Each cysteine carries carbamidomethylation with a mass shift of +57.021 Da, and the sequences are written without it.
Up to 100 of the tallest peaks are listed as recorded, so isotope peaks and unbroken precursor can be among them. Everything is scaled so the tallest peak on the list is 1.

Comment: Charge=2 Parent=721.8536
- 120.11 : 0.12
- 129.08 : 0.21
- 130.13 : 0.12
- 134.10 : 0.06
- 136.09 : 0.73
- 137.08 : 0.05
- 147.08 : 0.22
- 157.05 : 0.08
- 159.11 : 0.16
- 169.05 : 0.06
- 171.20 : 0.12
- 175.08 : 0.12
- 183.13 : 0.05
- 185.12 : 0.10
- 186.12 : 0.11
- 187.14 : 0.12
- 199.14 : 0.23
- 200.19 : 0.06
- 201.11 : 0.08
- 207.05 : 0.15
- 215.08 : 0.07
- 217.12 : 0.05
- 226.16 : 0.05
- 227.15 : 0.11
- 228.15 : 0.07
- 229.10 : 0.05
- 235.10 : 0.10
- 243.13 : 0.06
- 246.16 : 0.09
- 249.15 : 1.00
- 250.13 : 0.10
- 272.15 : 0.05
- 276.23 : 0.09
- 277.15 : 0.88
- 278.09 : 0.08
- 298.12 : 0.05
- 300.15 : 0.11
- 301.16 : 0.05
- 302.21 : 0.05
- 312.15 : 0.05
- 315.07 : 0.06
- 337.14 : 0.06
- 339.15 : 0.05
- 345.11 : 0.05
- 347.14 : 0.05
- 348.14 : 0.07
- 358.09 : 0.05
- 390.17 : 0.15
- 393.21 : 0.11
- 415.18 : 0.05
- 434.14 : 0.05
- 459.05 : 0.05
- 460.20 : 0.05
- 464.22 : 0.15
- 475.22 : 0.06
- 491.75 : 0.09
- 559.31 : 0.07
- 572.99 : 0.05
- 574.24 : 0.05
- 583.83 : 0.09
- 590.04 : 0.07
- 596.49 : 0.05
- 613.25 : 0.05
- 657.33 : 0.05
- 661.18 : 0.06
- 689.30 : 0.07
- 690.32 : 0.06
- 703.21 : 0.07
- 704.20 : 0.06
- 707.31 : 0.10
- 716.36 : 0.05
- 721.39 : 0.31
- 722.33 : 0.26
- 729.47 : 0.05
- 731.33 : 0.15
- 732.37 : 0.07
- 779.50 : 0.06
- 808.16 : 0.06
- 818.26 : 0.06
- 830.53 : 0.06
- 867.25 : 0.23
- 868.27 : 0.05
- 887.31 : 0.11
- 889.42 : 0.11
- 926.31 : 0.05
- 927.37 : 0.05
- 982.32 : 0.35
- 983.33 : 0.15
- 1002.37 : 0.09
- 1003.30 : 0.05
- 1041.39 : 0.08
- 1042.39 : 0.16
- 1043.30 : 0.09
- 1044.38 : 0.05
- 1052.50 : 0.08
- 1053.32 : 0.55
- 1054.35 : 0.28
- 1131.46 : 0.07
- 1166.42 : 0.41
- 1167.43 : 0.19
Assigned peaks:
147.08 y1
246.16 y2
393.21 y3
464.22 y4
707.31 y6
867.25 y7
982.32 y8
491.75 y8^2
1053.32 y9
1166.42 y10
583.83 y10^2
277.15 b2
390.17 b3
129.08 y1-18
689.30 y6-18
249.15 a2
120.11 imm(F)
868.27 y7 isotope
983.33 y8 isotope
1054.35 y9 isotope
1167.43 y10 isotope
First choice: YLLADCNEAFVK
Estimated probability: 99%
Also possible: none close
Mods: only the fixed ones
Calculated monoisotopic mass: 1441.6912 Da
Matched intensity: 44%
Precursor neutral mass: 1441.693 Da
Order not fixed by the main ion series: Y1-L2, N7-E8

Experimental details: The study covers Drosophila melanogaster and Homo sapiens. The sample: strain: S2. Proteolytic enzyme: trypsin. Tandem mass spectra were obtained on Orbitrap Fusion. Expect fragment mass errors of up to 0.5 m/z.